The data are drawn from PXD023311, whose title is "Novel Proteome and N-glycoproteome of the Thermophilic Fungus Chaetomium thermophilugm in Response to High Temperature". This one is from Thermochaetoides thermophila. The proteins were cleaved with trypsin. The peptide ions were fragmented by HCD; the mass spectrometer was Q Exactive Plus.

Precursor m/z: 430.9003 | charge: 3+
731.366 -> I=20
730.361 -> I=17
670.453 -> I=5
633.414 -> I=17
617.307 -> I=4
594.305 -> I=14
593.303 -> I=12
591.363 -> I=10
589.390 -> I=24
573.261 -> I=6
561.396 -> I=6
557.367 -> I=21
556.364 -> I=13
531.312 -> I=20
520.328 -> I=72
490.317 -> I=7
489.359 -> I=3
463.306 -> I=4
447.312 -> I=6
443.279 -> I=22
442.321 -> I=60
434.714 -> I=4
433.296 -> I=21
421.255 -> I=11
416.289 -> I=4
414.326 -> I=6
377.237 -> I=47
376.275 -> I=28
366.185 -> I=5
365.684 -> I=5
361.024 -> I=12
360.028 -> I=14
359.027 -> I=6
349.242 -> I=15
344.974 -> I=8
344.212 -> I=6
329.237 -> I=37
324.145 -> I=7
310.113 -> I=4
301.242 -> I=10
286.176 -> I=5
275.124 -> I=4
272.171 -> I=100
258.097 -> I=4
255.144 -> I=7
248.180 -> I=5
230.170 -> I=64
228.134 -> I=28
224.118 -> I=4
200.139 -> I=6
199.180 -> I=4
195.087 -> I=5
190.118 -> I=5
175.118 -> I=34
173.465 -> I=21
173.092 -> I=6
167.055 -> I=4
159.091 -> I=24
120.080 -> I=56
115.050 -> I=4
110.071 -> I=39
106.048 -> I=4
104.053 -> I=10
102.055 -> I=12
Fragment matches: 102.06 -> imm(E); 120.08 -> imm(F); 175.12 -> y1; 230.17 -> tag ion; 255.14 -> y2-NH3; 272.17 -> y2; 301.24 -> a1; 329.24 -> b1; 414.33 -> a2; 442.32 -> b2; 561.40 -> a3; 573.26 -> y5; 589.39 -> b3
Possible sequences:
#1 [+229.1629]-VIFEGEDPR [0.98]
Protein match: Valine--tRNA ligase, mitochondrial (CTHT_0011860, G0S102) | Residues: 505-513
Probably co-isolated: [+229.1629]-FPGMWHHGDFVR [z=4] - 421.26 -> y3; 531.31 -> b3; 593.30 -> y5; 730.36 -> y6